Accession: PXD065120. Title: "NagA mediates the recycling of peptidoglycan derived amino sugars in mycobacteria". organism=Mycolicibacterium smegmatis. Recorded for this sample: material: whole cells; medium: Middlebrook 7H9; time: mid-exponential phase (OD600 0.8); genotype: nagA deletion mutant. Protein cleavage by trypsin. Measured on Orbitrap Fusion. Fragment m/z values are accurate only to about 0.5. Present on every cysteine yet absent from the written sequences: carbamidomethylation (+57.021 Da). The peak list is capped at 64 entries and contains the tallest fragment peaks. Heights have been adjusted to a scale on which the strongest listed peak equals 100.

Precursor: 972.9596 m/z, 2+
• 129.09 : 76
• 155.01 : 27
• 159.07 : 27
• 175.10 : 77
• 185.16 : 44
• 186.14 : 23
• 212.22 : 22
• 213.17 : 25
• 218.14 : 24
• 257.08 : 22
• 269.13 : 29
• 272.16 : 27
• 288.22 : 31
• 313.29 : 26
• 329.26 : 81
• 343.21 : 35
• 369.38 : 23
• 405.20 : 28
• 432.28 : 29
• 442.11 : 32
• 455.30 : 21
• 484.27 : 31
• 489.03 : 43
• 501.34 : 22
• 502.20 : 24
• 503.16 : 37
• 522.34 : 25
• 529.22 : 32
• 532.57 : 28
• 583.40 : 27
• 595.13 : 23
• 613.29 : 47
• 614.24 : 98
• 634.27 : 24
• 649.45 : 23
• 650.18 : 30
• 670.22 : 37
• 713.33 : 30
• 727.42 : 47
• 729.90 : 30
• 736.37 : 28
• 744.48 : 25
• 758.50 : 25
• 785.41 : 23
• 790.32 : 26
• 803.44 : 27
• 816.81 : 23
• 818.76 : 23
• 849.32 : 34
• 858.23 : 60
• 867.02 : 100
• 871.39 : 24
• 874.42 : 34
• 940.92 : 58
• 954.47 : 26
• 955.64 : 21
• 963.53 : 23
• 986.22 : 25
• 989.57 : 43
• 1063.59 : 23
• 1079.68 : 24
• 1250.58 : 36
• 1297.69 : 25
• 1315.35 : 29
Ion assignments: y1 = 175.10 | a2 = 185.16 | b2 = 213.17 | y2 = 272.16 | y3 = 329.26 | y6 = 670.22 | y7 = 727.42 | y17²⁺ = 867.02 | y8 = 874.42 | y9 = 989.57 | y11 = 1250.58
Sequence: VLPGGTGLTCDFGPEDGPR (near certain)
Modified residues: only the fixed ones | Molecular formula: C83H129N23O29S | Matched intensity: 25% | Bonds covered: 9 of 18 | Residues whose order the peaks leave open: V1-L2, P3-L8, T9-C10, P14-D16